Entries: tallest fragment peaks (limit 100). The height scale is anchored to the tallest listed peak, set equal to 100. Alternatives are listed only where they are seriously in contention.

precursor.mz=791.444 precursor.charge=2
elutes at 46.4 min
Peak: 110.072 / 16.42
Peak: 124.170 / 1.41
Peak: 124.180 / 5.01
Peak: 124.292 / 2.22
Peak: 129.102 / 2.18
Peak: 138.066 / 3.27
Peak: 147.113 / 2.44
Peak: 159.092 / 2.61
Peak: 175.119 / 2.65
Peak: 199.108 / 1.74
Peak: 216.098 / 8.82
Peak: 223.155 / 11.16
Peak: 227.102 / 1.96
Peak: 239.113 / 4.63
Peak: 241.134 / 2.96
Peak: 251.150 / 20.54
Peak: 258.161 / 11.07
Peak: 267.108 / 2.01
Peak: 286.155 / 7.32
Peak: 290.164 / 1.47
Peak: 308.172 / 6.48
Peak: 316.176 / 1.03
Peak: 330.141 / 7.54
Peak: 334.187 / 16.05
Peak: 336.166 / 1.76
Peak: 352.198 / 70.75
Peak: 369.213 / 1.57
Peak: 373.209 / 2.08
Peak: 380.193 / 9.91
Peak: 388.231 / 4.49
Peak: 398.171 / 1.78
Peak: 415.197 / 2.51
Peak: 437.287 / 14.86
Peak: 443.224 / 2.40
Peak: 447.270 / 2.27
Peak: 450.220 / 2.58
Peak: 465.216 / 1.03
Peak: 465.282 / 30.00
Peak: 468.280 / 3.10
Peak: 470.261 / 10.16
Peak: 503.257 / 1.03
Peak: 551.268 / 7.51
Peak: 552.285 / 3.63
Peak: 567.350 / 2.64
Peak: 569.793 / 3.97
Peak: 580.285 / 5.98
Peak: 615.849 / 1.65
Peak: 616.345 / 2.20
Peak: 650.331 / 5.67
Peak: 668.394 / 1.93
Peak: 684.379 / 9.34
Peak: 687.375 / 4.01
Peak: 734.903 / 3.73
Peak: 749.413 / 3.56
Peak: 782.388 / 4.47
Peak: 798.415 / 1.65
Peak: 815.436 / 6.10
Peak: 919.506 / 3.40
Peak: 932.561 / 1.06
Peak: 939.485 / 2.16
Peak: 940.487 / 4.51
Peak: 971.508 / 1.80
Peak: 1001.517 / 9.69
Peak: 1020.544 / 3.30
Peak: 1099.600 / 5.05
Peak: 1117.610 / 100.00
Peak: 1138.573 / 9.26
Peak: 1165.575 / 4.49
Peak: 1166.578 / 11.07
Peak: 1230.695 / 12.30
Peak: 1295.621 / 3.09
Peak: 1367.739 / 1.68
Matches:
- ITHLPTGIVVTSSEK [0.99]
Modified residues: none; Elemental formula: C70H120N18O23; Theoretical neutral mass: 1580.8774 Da; Share of listed intensity explained: 66%; Cleavages seen: 11 of 14; Measured neutral mass: 1580.873 Da; Stretches of unproven order: G7-I8, S12-E14
Peak annotations: y1 at 147.11, y4 at 450.22, y5 at 551.27, y6 at 650.33, y7 at 749.41, y9 at 919.51, y10 at 1020.54, y11 at 1117.61, y12 at 1230.70, y12++ at 615.85, y13 at 1367.74, y13++ at 684.38, y14++ at 734.90, b3 at 352.20, b4 at 465.28, b9 at 932.56, y1-H2O at 129.10, y11-H2O at 1099.60, b3-H2O at 334.19, b4-H2O at 447.27, a4 at 437.29, internal PT at 199.11, internal HL-CO at 223.16, internal TH at 239.11, internal HL at 251.15, internal LPTG at 369.21, internal PTGIV at 468.28, internal PTGIVV at 567.35, imm H at 110.07
Likely interfering peptide: SQNIHWQALDVNR, 2+, precursor 790.90. Ions: y1 at 175.12, b2 at 216.10, b3 at 330.14, y3 at 388.23, b4 at 443.22, y4 at 503.26, b5 at 580.29, y5 at 616.35, y6 at 687.38, y7 at 815.44, y8 at 1001.52, y9 at 1138.57

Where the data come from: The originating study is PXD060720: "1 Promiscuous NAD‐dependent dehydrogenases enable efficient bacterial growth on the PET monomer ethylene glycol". Species: Paracoccus denitrificans SD1. Conditions of this sample: material: cells. Digestion of the proteins employed trypsin. Fragment spectra were generated by HCD and measured on Orbitrap Exploris 480.